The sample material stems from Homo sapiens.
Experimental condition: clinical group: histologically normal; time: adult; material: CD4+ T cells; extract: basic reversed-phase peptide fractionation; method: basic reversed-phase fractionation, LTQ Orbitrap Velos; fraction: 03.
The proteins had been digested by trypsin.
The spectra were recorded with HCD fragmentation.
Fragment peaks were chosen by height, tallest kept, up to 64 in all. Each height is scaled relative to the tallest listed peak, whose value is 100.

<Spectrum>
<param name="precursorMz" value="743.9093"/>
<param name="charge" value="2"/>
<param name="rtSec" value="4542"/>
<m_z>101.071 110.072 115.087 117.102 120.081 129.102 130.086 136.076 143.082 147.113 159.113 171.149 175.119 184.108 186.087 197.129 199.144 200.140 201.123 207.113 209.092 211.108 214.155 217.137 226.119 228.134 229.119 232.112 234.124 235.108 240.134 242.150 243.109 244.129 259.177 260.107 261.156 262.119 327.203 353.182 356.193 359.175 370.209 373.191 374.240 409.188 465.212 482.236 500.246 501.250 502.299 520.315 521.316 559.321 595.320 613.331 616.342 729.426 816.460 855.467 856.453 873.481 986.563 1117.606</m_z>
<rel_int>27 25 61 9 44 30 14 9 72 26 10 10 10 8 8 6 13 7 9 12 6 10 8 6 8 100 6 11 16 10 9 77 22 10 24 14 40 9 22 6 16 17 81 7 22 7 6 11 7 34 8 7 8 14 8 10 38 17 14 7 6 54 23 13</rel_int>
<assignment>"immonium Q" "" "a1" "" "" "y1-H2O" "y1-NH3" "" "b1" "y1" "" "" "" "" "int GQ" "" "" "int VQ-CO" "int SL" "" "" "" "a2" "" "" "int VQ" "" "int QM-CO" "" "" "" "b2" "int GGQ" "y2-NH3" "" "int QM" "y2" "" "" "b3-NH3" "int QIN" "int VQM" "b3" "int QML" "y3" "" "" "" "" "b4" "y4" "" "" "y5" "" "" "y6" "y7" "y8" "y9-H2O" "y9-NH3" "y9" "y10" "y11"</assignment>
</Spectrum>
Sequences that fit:
1) (+43.01)-VVQMLGSLGGQINK, probability 99%
PTMs: carbamylation on the N-terminus
Chemical formula: C63H111N19O20S
Calculated mass: 1485.7973 Da
Intensity explained: 73%
Bonds covered: 13 of 13
Organism: Homo sapiens
Precursor neutral mass: 1485.804 Da
Order not shown by the fragments: none